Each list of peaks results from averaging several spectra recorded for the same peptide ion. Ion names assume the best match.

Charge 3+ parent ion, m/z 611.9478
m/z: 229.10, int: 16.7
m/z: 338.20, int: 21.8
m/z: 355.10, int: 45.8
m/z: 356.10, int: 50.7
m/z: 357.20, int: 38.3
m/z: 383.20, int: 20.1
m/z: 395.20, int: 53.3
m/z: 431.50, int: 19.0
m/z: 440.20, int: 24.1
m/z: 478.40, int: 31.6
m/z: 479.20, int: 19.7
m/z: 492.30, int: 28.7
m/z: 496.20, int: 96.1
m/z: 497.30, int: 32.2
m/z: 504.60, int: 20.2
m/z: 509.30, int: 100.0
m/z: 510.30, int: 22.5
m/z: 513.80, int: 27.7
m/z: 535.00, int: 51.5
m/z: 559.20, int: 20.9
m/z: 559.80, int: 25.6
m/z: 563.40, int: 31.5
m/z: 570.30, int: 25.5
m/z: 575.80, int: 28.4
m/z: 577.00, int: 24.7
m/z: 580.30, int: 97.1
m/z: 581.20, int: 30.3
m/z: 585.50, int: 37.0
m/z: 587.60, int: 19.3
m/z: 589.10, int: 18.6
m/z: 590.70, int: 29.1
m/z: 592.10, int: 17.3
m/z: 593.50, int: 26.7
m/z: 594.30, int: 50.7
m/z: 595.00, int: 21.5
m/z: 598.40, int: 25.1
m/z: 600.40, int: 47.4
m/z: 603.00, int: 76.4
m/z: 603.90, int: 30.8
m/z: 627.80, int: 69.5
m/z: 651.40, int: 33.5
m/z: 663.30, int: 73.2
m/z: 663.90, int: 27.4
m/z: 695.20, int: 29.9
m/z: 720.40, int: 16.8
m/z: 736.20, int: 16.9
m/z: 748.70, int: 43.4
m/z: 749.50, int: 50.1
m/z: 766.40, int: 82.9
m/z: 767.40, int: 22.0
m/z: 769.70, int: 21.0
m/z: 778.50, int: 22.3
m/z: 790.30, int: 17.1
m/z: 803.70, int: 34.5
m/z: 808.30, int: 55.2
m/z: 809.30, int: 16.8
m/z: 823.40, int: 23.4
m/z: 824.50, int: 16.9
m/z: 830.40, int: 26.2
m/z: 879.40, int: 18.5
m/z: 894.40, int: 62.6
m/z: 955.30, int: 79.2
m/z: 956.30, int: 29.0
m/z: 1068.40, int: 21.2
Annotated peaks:
338.20 → y2
395.20 → y3
509.30 → y4
580.30 → y5
651.40 → y6
766.40 → y7
879.40 → y8
440.20 → y8^2
513.80 → y9^2
570.30 → y10^2
778.50 → y14^2
695.20 → b6
808.30 → b7
478.40 → b8^2
1068.40 → b9
535.00 → b9^2
627.80 → b11^2
663.30 → b12^2
720.40 → b13^2
748.70 → b14^2
830.40 → b15^2
790.30 → b7-H2O
510.30 → y4 M+1
581.20 → y5 M+1
767.40 → y7 M+1
809.30 → b7 M+1
Sequences that fit:
- YDEASELFLDAANGYR, very high, 99%
Modified residues: none
From protein: Probable vesicular-fusion protein sec17 homolog (sec17, Q9P4X4)
Residues: 31-46
Taxon: Schizosaccharomyces pombe

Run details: In terms of species, the sample is from Schizosaccharomyces pombe. Fragmented using CID. The fragment scans are low resolution (about ±0.5 m/z).